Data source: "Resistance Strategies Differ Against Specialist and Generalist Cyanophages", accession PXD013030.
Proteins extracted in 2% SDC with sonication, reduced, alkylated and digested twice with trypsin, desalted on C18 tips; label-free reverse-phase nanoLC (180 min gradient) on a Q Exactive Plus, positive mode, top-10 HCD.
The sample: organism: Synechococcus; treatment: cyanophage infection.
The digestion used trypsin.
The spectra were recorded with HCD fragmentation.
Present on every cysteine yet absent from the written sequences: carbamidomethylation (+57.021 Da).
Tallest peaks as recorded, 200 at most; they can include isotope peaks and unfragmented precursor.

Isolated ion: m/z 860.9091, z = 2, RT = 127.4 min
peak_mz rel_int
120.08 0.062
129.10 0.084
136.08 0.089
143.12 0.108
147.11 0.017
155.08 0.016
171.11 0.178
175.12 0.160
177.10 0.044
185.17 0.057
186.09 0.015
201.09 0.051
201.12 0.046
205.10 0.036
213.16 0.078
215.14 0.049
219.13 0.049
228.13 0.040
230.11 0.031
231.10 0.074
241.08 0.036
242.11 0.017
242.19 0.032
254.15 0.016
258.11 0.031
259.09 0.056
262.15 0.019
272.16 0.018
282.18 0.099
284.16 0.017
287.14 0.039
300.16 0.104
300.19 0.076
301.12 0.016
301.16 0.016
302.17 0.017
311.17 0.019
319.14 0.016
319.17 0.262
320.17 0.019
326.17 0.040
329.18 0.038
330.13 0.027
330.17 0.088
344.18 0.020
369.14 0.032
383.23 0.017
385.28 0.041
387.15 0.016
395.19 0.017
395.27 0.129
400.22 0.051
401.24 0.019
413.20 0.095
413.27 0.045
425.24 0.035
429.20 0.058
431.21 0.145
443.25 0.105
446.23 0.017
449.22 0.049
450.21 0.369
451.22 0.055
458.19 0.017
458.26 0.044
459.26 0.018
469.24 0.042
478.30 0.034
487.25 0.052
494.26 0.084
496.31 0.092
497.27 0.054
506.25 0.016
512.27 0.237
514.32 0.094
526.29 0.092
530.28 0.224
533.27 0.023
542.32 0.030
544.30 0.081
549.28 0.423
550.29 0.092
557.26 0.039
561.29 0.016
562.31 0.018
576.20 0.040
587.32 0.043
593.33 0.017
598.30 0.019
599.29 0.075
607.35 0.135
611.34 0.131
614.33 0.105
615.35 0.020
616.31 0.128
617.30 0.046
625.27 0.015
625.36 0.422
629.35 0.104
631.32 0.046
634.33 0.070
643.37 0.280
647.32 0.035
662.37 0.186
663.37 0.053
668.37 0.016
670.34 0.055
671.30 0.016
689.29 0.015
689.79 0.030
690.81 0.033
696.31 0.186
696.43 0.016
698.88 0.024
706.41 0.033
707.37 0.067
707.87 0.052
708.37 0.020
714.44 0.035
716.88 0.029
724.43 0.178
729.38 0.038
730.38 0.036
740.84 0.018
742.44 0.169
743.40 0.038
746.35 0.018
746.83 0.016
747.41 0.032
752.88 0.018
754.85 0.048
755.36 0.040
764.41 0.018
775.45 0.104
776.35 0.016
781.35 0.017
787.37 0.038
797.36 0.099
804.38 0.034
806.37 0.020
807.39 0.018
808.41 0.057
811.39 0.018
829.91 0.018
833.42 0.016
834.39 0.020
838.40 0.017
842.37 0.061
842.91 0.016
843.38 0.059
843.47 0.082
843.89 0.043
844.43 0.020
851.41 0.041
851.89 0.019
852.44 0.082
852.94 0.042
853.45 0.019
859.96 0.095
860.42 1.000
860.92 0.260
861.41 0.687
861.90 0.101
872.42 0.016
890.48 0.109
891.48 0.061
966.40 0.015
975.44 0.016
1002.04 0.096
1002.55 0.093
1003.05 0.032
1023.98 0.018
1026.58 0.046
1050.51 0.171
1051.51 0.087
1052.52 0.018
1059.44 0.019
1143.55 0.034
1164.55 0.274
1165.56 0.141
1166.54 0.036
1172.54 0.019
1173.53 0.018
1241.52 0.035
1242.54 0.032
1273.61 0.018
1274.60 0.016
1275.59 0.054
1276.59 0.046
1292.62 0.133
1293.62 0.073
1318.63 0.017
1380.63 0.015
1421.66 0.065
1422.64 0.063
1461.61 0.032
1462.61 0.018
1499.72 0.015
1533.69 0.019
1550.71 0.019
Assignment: VAEEQNCDLIVMGSR
Reliability: very strong
Other possibilities: none
PTMs: only the fixed ones; Molecular formula: C69H117N21O26S2; Monoisotopic mass: 1719.7920 Da; Share of listed intensity explained: 26%; Bonds covered: 13 of 14; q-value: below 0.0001; Neutral mass: 1719.804 Da; Stretches of unproven order: V1-A2
Peaks accounted for: 143.12 is a2, 171.11 is b2, 175.12 is y1, 262.15 is y2, 272.16 is a3, 300.16 is b3, 301.16 is b3 isotope, 319.17 is y3, 320.17 is y3 isotope, 330.13 is int. AEE, 369.14 is int. EEQ-H2O, 387.15 is int. EEQ, 429.20 is b4, 450.21 is y4, 451.22 is y4 isotope, 458.19 is int. AEEQ, 549.28 is y5, 550.29 is y5 isotope, 557.26 is b5, 662.37 is y6, 663.37 is y6 isotope, 671.30 is b6, 775.45 is y7, 851.89 is prec-H2O 2+, 890.48 is y8, 891.48 is y8 isotope, 1050.51 is y9, 1051.51 is y9 isotope, 1052.52 is y9 2nd isotope, 1059.44 is b9, 1164.55 is y10, 1165.56 is y10 isotope, 1275.59 is y11-NH3, 1276.59 is y11-NH3 isotope, 1292.62 is y11, 1293.62 is y11 isotope, 1421.66 is y12, 1550.71 is y13